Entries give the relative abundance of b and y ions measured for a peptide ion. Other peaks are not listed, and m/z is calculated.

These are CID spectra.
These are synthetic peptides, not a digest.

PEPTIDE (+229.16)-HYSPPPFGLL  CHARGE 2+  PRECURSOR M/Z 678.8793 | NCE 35
245.19 2 y2
302.21 3 y3
367.23 3 b1
406.22 4 b5++
449.28 11 y4
454.75 2 b6++
528.28 16 b7++
530.29 10 b2
546.33 7 y5
556.79 69 b8++
613.33 100 b9++
617.32 61 b3
643.38 22 y6
714.38 4 b4
740.43 53 y7
811.43 3 b5
827.47 5 y8
990.53 1 y9
1055.55 4 b7
1112.57 4 b8

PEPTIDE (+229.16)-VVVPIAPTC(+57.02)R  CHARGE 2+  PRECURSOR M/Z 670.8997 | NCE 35
302.65 2 y5++
329.24 31 b1
428.31 54 b2
527.38 57 b3
533.25 7 y4
604.29 6 y5
624.43 2 b4
717.37 3 y6
737.51 10 b5
808.55 20 b6
814.42 100 y7
913.49 28 y8
1006.65 1 b8
1012.56 42 y9
1166.68 2 b9

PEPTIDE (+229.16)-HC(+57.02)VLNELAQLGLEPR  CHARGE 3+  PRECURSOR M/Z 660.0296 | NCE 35
272.17 29 y2
313.67 2 b3++
367.23 2 b1
370.21 2 b4++
401.21 21 y3
406.73 2 y7++
427.23 7 b5++
442.25 1 y8++
491.75 28 b6++
498.80 2 y9++
514.30 15 y4
548.29 30 b7++
571.32 79 y5
583.81 25 b8++
620.34 1 y11++
626.33 12 b3
647.84 61 b9++
684.40 21 y6
704.38 100 b10++
732.90 58 b11++
739.41 7 b4
789.44 43 b12++
812.46 19 y7
853.96 90 b13++
883.50 19 y8
902.48 2 b14++
982.50 3 b6
996.58 4 y9
1095.58 3 b7
1125.63 1 y10
1166.62 4 b8
1239.67 1 y11

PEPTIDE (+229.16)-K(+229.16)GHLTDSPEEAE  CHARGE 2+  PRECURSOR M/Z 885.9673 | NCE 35
555.84 96 b6++
564.25 2 y10++
574.24 15 y5
587.43 11 b1
592.76 2 y11++
599.35 15 b7++
644.45 5 b2
647.88 5 b8++
661.27 25 y6
712.40 42 b9++
776.92 100 b10++
781.51 13 b3
812.44 85 b11++
877.34 9 y8
894.59 4 b4
990.43 2 y9
995.64 6 b5
1110.67 65 b6
1127.49 4 y10
1184.51 6 y11
1197.70 14 b7
1423.79 1 b9

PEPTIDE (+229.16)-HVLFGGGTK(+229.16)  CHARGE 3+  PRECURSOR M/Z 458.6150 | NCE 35
233.65 6 b2++
239.17 3 y2++
267.68 2 y3++
290.19 24 b3++
296.19 2 y4++
324.70 6 y5++
363.73 58 b4++
367.23 9 b1
376.28 50 y1
392.24 85 b5++
398.23 59 y6++
420.75 73 b6++
449.26 100 b7++
466.30 21 b2
477.32 33 y2
499.78 36 b8++
504.31 5 y8++
534.34 28 y3
579.38 82 b3
591.37 33 y4
648.39 43 y5
726.45 21 b4
783.47 5 b5
795.46 7 y6
840.49 3 b6

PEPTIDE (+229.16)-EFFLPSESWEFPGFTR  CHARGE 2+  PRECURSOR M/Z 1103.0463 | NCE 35
359.21 12 b1
480.26 2 y4
506.28 32 b2
577.31 15 y5
653.35 67 b3
724.38 30 y6
766.43 63 b4
853.42 4 y7
863.49 4 b5
950.52 2 b6
1039.50 6 y8
1079.56 11 b7
1126.53 18 y9
1166.59 4 b8
1255.57 4 y10
1342.61 6 y11
1352.67 1 b9
1439.66 100 y12
1481.71 17 b10
1552.74 17 y13
1628.78 10 b11
1699.81 9 y14
1846.88 6 y15

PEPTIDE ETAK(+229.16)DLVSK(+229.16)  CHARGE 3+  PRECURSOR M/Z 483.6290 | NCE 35
231.10 2 b2
281.69 2 y3++
302.13 2 b3
330.20 3 b4++
338.23 2 y4++
376.28 33 y1
387.71 5 b5++
395.75 3 y5++
444.26 21 b6++
463.31 100 y2
493.79 16 b7++
537.31 15 b8++
562.38 43 y3
574.38 2 y6++
609.89 5 y7++
659.39 4 b4
660.42 6 y8++
675.46 3 y4
774.42 2 b5
790.49 2 y5

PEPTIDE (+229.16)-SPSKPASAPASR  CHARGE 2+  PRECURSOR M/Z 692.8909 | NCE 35
262.15 3 y2
294.66 2 y6++
317.20 2 b1
330.18 3 y7++
399.24 3 b6++
414.26 2 b2
430.24 71 y4
442.76 7 b7++
478.27 2 b8++
486.27 5 y10++
501.29 11 b3
526.80 4 b9++
534.79 56 y11++
562.32 6 b10++
588.31 12 y6
605.84 12 b11++
629.38 90 b4
659.35 12 y7
726.43 3 b5
756.40 100 y8
797.47 8 b6
884.49 10 y9
955.54 33 b8
971.53 7 y10
1052.59 1 b9
1068.58 21 y11
1123.63 2 b10
1210.66 16 b11

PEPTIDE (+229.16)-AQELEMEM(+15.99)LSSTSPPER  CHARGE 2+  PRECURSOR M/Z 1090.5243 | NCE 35
487.25 33 y9++
498.27 33 y4
558.31 100 b3
671.39 33 b4
773.38 33 y7
800.44 50 b5
860.41 33 y8
931.48 17 b6
973.49 17 y9
1060.52 83 b7

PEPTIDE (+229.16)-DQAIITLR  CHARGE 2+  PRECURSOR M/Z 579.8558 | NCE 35
175.12 20 y1
288.20 6 y2
343.73 4 y6++
345.20 65 b1
389.25 11 y3
407.76 1 y7++
473.26 23 b2
502.33 22 y4
544.29 51 b3
615.42 15 y5
657.38 100 b4
686.46 25 y6
770.46 82 b5
814.51 77 y7
871.51 52 b6
984.59 18 b7

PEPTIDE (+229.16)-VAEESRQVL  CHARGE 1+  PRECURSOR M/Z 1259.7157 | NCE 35
400.28 6 b2
515.33 3 y4
529.32 24 b3
602.36 100 y5
658.36 33 b4
731.40 51 y6
745.39 16 b5
860.45 8 y7
901.49 70 b6
931.48 12 y8
1029.55 36 b7
1128.62 67 b8